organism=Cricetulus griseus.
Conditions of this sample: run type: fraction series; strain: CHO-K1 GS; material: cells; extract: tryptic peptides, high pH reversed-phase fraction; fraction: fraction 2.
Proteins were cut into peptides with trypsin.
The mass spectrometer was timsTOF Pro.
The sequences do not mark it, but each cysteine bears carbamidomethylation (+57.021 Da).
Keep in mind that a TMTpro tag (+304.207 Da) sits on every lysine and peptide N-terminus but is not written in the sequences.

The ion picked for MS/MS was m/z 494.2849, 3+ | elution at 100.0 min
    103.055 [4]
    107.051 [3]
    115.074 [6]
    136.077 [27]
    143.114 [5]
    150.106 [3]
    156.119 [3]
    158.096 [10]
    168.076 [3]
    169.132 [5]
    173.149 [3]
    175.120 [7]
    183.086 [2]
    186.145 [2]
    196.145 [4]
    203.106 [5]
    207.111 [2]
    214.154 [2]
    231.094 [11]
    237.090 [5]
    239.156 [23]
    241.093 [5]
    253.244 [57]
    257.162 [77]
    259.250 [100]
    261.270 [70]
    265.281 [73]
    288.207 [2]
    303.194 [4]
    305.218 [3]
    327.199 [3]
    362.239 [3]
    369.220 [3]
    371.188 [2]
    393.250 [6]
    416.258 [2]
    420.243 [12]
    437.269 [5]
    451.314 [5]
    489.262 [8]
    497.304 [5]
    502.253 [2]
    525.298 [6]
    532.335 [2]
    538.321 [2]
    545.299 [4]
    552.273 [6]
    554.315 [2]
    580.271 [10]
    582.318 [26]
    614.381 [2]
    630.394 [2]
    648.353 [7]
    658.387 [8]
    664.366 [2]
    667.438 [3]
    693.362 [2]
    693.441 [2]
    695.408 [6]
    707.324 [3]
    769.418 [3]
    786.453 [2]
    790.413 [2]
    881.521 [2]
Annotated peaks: imm. Y at 136.077 | y1 at 175.120 | y2 at 288.207 | b1 at 362.239 | y3 at 416.258 | a2 at 497.304 | b2 at 525.298 | y4 at 545.299 | a3 at 554.315 | b3 at 582.318 | y5 at 658.387 | b4 at 695.408 | y6-NH3 at 769.418 | y6 at 786.453 | y7-H2O at 881.521
Match: GYGIQIEQIR
Probability correct: 99%
PTMs: only the fixed ones
Bonds covered: 9 of 9
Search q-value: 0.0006
Stretches of unproven order: none